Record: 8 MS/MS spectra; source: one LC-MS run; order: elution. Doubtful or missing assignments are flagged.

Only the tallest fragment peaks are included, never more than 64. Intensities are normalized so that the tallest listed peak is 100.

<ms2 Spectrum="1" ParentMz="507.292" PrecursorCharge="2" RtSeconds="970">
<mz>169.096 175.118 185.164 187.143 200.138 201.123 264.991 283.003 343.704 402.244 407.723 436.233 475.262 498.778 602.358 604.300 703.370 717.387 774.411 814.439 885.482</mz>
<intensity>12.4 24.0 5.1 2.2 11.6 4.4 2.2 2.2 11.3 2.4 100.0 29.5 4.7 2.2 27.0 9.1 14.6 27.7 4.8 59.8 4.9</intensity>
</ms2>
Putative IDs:
* KAPDSLVAGR (confidence 0.95)
Calculated monoisotopic mass: 1012.5665 Da
Bonds covered: 6 of 9
Neutral mass: 1012.569 Da
Residues the ladder does not order: S5-L6, V7-G9
Ions assigned:
y1 175.12
y4 402.24
y6 602.36
y7 717.39
y8 814.44
y8^2 407.72
y9 885.48
b2 200.14
precursor-17^2 498.78
internal-AP 169.10
internal-SL 201.12

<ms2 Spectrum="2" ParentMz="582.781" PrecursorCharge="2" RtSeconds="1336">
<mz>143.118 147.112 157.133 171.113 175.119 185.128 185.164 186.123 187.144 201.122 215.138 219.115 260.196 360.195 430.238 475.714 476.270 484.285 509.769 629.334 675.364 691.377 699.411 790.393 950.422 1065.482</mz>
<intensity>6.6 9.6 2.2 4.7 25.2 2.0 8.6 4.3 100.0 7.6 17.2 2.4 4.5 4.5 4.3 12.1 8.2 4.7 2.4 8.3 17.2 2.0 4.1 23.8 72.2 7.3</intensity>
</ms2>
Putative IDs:
* TLC(cam)DAQSELK (confidence 0.90)
Calculated monoisotopic mass: 1163.5492 Da
Bonds covered: 6 of 9
Neutral mass: 1163.547 Da
Residues the ladder does not order: T1-L2, A5-Q6, S7-E8
Ions assigned:
y1 147.11
y2 260.20
y4 476.27
y6 675.36
y7 790.39
y8 950.42
y8^2 475.71
b2 215.14
a2 187.14

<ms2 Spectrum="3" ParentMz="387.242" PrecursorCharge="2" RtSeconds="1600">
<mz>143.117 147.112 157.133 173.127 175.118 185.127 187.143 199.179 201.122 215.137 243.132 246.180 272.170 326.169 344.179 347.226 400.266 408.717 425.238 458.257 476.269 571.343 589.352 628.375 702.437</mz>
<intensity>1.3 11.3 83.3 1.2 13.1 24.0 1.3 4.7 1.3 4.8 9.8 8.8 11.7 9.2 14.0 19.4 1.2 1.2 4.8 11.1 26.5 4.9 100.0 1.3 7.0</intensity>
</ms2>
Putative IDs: no reliable match
Neutral mass: 772.469 Da

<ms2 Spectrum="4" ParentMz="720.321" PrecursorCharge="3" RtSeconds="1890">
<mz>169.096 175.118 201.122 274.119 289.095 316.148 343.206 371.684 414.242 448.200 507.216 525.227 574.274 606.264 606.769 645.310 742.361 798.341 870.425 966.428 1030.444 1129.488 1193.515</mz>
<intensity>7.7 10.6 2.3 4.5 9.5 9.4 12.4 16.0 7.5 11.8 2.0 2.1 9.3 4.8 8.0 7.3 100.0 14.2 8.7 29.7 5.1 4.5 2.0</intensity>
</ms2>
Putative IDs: none found
Neutral mass: 2157.941 Da

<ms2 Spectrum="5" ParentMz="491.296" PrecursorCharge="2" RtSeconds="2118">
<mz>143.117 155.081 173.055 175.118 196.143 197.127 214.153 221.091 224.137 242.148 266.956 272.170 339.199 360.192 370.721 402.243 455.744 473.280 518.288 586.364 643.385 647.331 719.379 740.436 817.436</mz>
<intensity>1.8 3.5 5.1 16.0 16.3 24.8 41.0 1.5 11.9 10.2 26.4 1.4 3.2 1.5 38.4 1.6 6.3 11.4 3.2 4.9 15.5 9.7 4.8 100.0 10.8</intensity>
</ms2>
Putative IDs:
* QLPGLAVQR (confidence 0.95)
Calculated monoisotopic mass: 980.5767 Da
Bonds covered: 6 of 8
Neutral mass: 980.577 Da
Residues the ladder does not order: Q1-L2, V7-Q8
Ions assigned:
y1 175.12
y3 402.24
y4 473.28
y5 586.36
y6 643.39
y7 740.44
y7^2 370.72
b2 242.15
b3 339.20
b2-18 224.14
a2 214.15
internal-PG 155.08

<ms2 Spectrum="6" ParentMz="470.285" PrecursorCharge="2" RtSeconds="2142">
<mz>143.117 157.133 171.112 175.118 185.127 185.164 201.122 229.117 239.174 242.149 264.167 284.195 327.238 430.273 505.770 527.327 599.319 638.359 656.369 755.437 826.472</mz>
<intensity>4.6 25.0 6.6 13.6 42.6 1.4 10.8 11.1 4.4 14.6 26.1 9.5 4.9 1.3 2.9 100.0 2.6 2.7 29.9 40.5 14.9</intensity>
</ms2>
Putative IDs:
* LAVEPAALR (confidence 0.98)
Calculated monoisotopic mass: 938.5549 Da
Bonds covered: 6 of 8
Neutral mass: 938.555 Da
Residues the ladder does not order: A6-L8
Ions assigned:
y1 175.12
y4 430.27
y5 527.33
y5^2 264.17
y6 656.37
y7 755.44
y8 826.47
b2 185.13
b3 284.20
y6-18 638.36
a2 157.13
internal-AV-28 143.12
internal-AV 171.11
internal-VE-28 201.12
internal-VE 229.12

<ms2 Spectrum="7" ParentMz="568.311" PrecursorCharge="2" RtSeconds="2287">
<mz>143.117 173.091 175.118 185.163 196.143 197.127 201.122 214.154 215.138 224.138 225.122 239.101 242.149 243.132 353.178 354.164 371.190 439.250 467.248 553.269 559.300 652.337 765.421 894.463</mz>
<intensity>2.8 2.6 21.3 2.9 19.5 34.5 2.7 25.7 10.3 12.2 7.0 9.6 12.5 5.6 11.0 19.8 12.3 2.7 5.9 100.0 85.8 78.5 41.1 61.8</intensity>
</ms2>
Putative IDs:
* QLEIVGTGYR (confidence 0.95)
Calculated monoisotopic mass: 1134.6033 Da
Bonds covered: 5 of 9
Neutral mass: 1134.607 Da
Residues the ladder does not order: Q1-L2, G6-Y9
Ions assigned:
y1 175.12
y5 553.27
y6 652.34
y7 765.42
y8 894.46
b2 242.15
b3 371.19
b2-18 224.14
b2-17 225.12
b3-18 353.18
b3-17 354.16
b4-17 467.25
a2 214.15
precursor-18^2 559.30
internal-LE-28 215.14
internal-LE 243.13

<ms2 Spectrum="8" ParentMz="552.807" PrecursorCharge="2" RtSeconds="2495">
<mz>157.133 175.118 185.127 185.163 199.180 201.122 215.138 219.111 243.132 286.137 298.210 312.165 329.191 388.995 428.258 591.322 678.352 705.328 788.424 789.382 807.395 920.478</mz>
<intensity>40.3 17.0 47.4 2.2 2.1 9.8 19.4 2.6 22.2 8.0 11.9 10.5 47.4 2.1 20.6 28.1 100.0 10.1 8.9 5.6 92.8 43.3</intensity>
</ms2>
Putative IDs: not identified
Neutral mass: 1103.599 Da

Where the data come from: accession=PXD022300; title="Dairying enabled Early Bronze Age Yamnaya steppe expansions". Sample conditions: organism: Homo sapiens; material: dental calculus (ancient). Proteins were proteolysed with trypsin. Mass spectrometer used: Q Exactive HF.